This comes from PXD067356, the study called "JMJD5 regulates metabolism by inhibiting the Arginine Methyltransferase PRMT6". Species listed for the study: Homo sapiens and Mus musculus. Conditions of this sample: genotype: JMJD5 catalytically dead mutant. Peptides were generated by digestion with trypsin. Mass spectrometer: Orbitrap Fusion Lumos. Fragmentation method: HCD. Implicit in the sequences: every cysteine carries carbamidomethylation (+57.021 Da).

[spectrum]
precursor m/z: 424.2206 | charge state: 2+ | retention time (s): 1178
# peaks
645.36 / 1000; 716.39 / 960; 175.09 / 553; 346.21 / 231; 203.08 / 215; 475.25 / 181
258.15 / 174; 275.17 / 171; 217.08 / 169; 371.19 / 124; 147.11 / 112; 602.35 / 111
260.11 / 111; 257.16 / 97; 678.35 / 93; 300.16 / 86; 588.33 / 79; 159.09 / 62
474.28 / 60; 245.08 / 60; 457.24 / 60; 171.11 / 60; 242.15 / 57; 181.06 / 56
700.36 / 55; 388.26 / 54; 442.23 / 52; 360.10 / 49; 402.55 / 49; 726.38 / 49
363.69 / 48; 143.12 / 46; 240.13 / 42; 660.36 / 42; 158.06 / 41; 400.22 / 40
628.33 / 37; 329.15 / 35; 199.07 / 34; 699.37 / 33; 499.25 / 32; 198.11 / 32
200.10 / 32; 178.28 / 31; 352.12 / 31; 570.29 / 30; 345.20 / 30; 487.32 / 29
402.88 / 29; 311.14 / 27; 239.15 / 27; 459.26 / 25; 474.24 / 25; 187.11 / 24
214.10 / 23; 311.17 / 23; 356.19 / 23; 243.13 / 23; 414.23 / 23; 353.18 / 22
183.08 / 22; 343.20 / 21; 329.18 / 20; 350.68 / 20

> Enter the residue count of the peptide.
It has 8 residues.

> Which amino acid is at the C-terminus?
Lysine, written K.

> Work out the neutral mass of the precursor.
846.427 Da, obtained as 2 × (m/z − 1.00728).

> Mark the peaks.
internal GL-CO (143.12), y1 (147.11), internal GL (171.11), a2 (175.09), internal AQ (200.10), b2 (203.08), internal AGL (242.15), internal LE (243.13), y2-H2O (257.16), y2-NH3 (258.15), b3 (260.11), y2 (275.17), internal GLE (300.16), internal EAQ-H2O (311.14), internal EAQ (329.15), y3-NH3 (329.18), y3 (346.21), internal AGLE (371.19), internal LEAQ (442.23), y4-H2O (457.24), y4 (475.25), y5 (588.33), y6-NH3 (628.33), y6 (645.36), y7-NH3 (699.37), y7 (716.39)

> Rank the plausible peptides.
MAGLEAQK
Conf.: near certain, 99%

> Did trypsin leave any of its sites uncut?
No missed sites.